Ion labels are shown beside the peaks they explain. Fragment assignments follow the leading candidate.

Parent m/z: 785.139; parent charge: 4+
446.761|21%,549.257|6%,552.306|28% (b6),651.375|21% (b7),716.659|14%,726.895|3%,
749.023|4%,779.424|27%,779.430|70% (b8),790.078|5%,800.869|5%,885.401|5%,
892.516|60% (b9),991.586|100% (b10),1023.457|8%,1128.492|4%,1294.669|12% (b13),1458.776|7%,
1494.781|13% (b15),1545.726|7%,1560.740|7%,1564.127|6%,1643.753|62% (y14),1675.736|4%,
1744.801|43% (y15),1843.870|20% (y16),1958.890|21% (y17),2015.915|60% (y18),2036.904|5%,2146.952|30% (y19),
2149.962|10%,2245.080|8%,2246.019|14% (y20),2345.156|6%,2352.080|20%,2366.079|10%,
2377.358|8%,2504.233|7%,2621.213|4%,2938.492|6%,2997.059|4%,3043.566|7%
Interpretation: VPLGANVQIVMGDVTPASDLHHP[Oxidation]FHLHGY - 0.25 / VPLGANVQIVMGDVTPASDLHH[Oxidation]PFHLHGY - 0.20 / VPLGANVQIVMGDVTPASDLHHPFH[Oxidation]LHGY - 0.20 / VPLGANVQIVMGDVTPASDLHHPFHLH[Oxidation]GY - 0.20
Too few site-determining ions to place the modification firmly.

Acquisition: The analysed material came from Neocapritermes taracua. Purified BP76 reduced with TCEP, alkylated with chloroacetamide, digested with LysC then trypsin; nanoLC on C18 (5–35% ACN, 35 min) coupled to timsTOF SCP, positive-mode DDA PASEF. The sample: material: purified blue laccase BP76 protein; extract: LysC and trypsin digest. Protein cleavage by trypsin. Tandem mass spectra were obtained on timsTOF SCP.